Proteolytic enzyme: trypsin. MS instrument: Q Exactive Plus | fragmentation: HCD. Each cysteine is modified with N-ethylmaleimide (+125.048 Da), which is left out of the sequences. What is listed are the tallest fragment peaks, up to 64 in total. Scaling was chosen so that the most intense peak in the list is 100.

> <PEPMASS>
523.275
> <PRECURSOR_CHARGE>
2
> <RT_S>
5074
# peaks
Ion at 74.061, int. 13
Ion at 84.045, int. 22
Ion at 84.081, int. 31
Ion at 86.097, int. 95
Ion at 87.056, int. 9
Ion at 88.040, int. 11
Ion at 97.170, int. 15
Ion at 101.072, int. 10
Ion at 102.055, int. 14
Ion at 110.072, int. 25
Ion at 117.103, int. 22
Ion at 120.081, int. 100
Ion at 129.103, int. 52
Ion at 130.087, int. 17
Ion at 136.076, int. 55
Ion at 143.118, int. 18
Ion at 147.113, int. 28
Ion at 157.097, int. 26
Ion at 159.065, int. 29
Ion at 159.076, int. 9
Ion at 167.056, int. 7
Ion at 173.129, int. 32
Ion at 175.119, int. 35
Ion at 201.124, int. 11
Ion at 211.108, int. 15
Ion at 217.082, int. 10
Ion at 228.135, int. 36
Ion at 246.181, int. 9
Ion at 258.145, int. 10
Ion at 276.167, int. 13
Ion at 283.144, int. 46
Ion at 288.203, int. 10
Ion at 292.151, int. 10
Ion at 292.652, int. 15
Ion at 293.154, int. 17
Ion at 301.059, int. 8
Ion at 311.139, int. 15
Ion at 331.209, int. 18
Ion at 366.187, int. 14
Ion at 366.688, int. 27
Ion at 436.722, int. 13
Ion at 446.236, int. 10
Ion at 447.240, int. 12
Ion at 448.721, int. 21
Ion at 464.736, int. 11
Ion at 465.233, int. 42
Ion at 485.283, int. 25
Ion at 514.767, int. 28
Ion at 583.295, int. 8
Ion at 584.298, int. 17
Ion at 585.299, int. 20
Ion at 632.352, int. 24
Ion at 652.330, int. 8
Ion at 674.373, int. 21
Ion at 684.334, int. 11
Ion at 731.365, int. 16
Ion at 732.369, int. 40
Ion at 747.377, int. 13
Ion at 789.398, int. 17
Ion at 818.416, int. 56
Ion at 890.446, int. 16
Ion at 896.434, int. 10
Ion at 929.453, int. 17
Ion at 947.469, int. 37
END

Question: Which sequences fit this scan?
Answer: VQADFPGGVR
Confidence: almost certain, 99%
Not ruled out: nothing close

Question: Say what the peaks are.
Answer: 84.045 [immonium Q-NH3], 88.040 [immonium D], 101.072 [immonium Q], 120.081 [immonium F], 175.119 [y1], 211.108 [b2-NH3], 228.135 [b2], 331.209 [y3], 464.736 [y9-H2O++], 485.283 [y5], 514.767 [parent-NH3++], 632.352 [y6], 747.377 [y7], 818.416 [y8], 929.453 [y9-NH3]